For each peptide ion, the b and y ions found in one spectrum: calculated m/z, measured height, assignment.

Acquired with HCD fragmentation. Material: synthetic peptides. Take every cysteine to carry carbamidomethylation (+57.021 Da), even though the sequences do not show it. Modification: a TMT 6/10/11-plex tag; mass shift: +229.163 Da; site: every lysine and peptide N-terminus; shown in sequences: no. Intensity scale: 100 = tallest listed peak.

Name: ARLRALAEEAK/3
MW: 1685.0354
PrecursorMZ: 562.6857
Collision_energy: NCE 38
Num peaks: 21
229.158 7 b2^2+
301.207 6 b1
363.750 34 b4^2+
376.276 75 y1
399.269 11 b5^2+
447.313 100 y2
455.811 12 b6^2+
457.308 8 b2
480.782 3 y7^2+
491.330 15 b7^2+
555.851 83 b8^2+
558.832 8 y8^2+
576.355 75 y3
615.374 27 y9^2+
620.372 64 b9^2+
655.891 15 b10^2+
693.425 6 y10^2+
705.398 29 y4
776.435 34 y5
889.519 12 y6
960.556 19 y7

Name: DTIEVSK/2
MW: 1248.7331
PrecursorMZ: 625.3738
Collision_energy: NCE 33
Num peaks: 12
345.197 100 b1
376.276 62 y1
446.245 55 b2
463.308 72 y2
559.329 49 b3
562.376 57 y3
688.371 95 b4
691.419 64 y4
787.440 43 b5
804.503 37 y5
874.472 25 b6
905.551 56 y6

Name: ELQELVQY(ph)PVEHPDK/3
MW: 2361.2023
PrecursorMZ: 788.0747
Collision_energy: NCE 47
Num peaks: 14
294.681 4 y3^2+
359.213 40 b1
363.211 2 y4^2+
376.276 80 y1
472.297 32 b2
491.303 17 y2
588.355 74 y3
600.355 43 b3
725.414 3 y4
729.398 100 b4
842.482 48 b5
941.551 17 b6
1050.578 2 y7
1069.609 5 b7

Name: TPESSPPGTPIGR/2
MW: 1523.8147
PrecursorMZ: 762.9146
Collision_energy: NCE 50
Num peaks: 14
175.119 76 y1
232.140 24 y2
331.218 100 b1
345.224 7 y3
442.277 51 y4
557.313 31 b3
600.346 13 y6
644.345 24 b4
697.399 21 y7
731.377 27 b5
794.452 24 y8
881.484 6 y9
968.516 12 y10
1194.611 6 y12